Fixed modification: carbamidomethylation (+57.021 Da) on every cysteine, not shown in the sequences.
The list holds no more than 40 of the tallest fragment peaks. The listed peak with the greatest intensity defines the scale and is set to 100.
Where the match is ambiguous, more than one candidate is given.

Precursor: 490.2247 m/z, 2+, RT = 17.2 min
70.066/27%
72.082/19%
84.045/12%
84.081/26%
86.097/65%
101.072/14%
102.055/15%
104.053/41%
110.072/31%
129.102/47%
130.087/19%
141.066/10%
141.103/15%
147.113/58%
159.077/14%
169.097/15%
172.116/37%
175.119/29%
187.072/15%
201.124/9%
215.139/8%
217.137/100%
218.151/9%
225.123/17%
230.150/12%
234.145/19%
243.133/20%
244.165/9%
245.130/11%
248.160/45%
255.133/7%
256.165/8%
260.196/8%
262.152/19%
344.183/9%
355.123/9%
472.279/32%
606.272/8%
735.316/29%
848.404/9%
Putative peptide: MIEDQESK
How sure: 98%
Mods: none
Molecular formula: C39H66N10O17S
Calculated mass: 978.4328 Da
Share of listed intensity explained: 52%
Protein: F-actin-capping protein subunit beta (cap-2, P34686)
Position in protein: 215-222
Organism: Caenorhabditis elegans
Order not fixed by the main ion series: D4-E6
Peak labels:
217.137 → a2
86.097 → imm L/I
147.113 → y1
129.102 → y1-H2O
104.053 → imm M
735.316 → y6
84.081 → imm K-NH3
234.145 → y2
130.087 → y1-NH3
102.055 → imm E
101.072 → imm Q
84.045 → imm E-H2O
245.130 → b2
848.404 → y7
606.272 → y5

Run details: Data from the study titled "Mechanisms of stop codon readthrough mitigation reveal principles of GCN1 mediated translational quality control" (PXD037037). The study covers Caenorhabditis elegans and Homo sapiens. The enzyme used for digestion was trypsin. Spectra from Q Exactive HF, fragmentation method HCD.